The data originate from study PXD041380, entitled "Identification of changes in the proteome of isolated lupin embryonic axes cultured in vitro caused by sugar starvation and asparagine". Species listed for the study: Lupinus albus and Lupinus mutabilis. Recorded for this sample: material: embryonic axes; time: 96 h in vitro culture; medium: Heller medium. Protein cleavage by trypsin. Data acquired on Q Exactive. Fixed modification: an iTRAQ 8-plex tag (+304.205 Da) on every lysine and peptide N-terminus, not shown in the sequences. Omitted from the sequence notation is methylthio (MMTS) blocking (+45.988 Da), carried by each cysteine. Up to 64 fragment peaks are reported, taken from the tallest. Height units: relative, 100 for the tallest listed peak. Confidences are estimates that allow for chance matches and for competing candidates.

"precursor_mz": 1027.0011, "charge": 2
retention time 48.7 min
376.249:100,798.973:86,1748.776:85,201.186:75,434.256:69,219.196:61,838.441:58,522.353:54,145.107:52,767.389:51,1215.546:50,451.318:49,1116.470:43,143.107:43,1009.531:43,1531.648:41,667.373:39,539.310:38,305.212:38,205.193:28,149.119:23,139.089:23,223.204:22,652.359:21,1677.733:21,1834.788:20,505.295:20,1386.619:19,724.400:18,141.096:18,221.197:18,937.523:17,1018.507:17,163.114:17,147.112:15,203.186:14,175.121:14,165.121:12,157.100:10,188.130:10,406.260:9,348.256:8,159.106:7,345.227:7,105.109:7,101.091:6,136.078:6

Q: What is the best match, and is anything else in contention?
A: AYQGDCGAVGGSDAK, very strong

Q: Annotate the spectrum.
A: 136.078: immonium Y, 305.212: intact tag, 348.256: a1, 376.249: b1, 451.318: y1, 522.353: y2, 539.310: b2, 667.373: b3, 724.400: b4, 838.441: y6, 937.523: y7, 1018.507: parent-NH3 2+, 1116.470: b8, 1215.546: b9, 1386.619: y12, 1531.648: b13, 1677.733: y14

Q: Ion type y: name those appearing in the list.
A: y1, y2, y6, y7, y12 and y14.